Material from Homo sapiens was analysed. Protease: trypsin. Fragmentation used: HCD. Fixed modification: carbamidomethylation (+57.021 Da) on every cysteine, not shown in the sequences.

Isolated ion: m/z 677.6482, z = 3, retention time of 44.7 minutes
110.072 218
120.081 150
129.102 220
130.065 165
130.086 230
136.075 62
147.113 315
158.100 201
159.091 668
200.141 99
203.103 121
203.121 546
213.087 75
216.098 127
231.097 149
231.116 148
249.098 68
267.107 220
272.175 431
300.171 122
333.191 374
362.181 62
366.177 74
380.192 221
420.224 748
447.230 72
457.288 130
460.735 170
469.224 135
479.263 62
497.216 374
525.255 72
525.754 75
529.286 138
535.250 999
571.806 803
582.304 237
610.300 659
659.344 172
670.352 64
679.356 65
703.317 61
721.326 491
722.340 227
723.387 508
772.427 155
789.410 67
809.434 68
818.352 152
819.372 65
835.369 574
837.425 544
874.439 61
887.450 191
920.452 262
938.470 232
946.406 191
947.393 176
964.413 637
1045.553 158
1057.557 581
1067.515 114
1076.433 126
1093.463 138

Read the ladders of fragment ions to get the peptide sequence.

Precursor: m/z 677.6482; charge: 3+; neutral mass: 2029.923 Da.

y series, read from the C-terminus, beginning at water plus a proton (19.018):
y1 147.113: +128.095 = K
y2 333.191: +186.078 = W
y3 420.224: +87.033 = S
y4 535.250: +115.026 = maybe D
y5 721.326: +186.076 = W
y6 835.369: +114.043 = N
y7 964.413: +129.044 = E
y8 1093.463: +129.050 = E
MH+ exceeds the last y ion by 937.47, corresponding to a stretch that the mass alone does not identify

The b ladder begins at 1.007 (a proton) and is read from the N-terminus:
b2 231.116: +230.109 = possibly E + T, or M + V (order not shown)
b4 497.216: +266.100 = possibly E + H (order not shown)
b5 610.300: +113.084 = L/I
b6 723.387: +113.087 = L/I
b7 837.425: +114.038 = N
b8 938.470: +101.045 = T
b9 1067.515: +129.045 = E

Sequence with mass gaps: [gap 230.109][gap 266.100]LLNTEENW[gap 115.026]SWK. L stands for leucine or isoleucine, which have the same mass.

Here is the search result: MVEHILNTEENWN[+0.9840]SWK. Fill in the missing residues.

230.109 = MV (calculated 230.109)
266.100 = EH (calculated 266.102)
115.026 = N[+0.9840] (calculated 115.027)
Calculated mass 2029.920 Da; observed 2029.923 Da.

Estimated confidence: 0.99
Explained peaks: 535.250 [y4]; 420.224 [y3]; 159.091 [Imm-W]; 610.300 [b5]; 964.413 [y7]; 835.369 [y6]; 203.121 [a2]; 837.425 [b7]; 723.387 [b6]; 721.326 [y5]; 333.191 [y2]; 497.216 [b4]; 147.113 [y1]; 582.304 [a5]; 938.470 [b8]; 130.086 [y1-NH3]; 380.192 [internal EHI]; 267.107 [internal EH]; 129.102 [y1-H2O]; 110.072 [Imm-H]; 946.406 [y7-H2O]; 947.393 [y7-NH3]; 460.735 [b8-H2O^2]; 818.352 [y6-NH3]; 231.097 [internal TE]; 231.116 [b2]; 1093.463 [y8]; 469.224 [a4]; 216.098 [internal NT]; 1076.433 [y8-NH3]; 203.103 [internal TE-CO]; 1067.515 [b9]; 213.087 [internal TE-H2O]; 525.754 [b9-NH3^2]; 366.177 [internal VEH]; 525.255 [b9-H2O^2]; 249.098 [internal EH-H2O]; 809.434 [a7]; 479.263 [internal VEHI]; 362.181 [internal EHI-H2O]; 703.317 [y5-H2O]